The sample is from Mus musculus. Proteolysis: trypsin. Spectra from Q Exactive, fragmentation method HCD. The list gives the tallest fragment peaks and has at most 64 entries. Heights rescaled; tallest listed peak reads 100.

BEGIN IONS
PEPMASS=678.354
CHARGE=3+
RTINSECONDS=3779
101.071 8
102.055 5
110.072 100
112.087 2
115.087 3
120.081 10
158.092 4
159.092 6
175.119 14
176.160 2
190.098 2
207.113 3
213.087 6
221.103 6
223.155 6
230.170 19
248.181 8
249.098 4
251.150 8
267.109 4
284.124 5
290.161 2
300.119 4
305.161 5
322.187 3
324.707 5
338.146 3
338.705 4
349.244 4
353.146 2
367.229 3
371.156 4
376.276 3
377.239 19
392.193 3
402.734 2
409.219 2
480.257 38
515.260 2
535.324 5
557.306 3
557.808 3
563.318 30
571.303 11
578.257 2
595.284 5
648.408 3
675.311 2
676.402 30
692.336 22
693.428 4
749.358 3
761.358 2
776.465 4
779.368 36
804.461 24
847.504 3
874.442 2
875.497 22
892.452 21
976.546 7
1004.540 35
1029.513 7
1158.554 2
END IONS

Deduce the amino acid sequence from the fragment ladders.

The precursor appears at m/z 678.354 with charge 3+; its neutral mass is 2032.040 Da.

In the y series, reading runs from the C-terminus and begins at water plus a proton (19.018):
y1 175.119: +156.101 = R
y2 322.187: +147.068 = F
y3 409.219: +87.032 = S
y4 480.257: +71.038 = A
y5 595.284: +115.027 = D
y6 692.336: +97.052 = P
y7 779.368: +87.032 = S
y8 892.452: +113.084 = L/I
y9 1029.513: +137.061 = H
y10 1158.554: +129.041 = E
Interval from the last y ion to the full peptide (MH+): 874.49 = residues left unassigned

Beginning at a proton (1.007), read the b ions from the N-terminus:
b1 377.239: +376.232 = F with the terminal +229.16
b2 563.318: +186.079 = W
b3 676.402: +113.084 = L/I
b4 804.461: +128.059 = Q
b5 875.497: +71.036 = A
b6 1004.540: +129.043 = E

The matched peptide reads (+229.16)-FWLQAEHLSPDASFR and has a calculated mass of 2032.037 Da. The ladders do not distinguish L from I.

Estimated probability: 99%
Fragment matches:
* 101.07 = Imm-Q
* 102.06 = Imm-E
* 110.07 = Imm-H
* 112.09 = Imm-R-NH3
* 120.08 = Imm-F
* 158.09 = y(1)-NH3
* 159.09 = Imm-W
* 175.12 = y(1)
* 213.09 = int PD
* 223.16 = int HL-CO
* 230.17 = tag ion
* 249.10 = int EH-H2O
* 251.15 = int HL
* 267.11 = int EH
* 284.12 = int PDA
* 300.12 = int SPD
* 305.16 = y(2)-NH3
* 322.19 = y(2)
* 338.15 = int AEH
* 349.24 = a(1)
* 371.16 = int SPDA
* 377.24 = b(1)
* 392.19 = y(3)-NH3
* 409.22 = y(3)
* 480.26 = y(4)
* 515.26 = y(9)^2+
* 535.32 = a(2)
* 563.32 = b(2)
* 571.30 = b(7)^2+
* 578.26 = y(5)-NH3
* 595.28 = y(5)
* 648.41 = a(3)
* 675.31 = y(6)-NH3
* 676.40 = b(3)
* 692.34 = y(6)
* 761.36 = y(7)-H2O
* 776.47 = a(4)
* 779.37 = y(7)
* 804.46 = b(4)
* 847.50 = a(5)
* 874.44 = y(8)-H2O
* 875.50 = b(5)
* 892.45 = y(8)
* 976.55 = a(6)
* 1004.54 = b(6)
* 1029.51 = y(9)
* 1158.55 = y(10)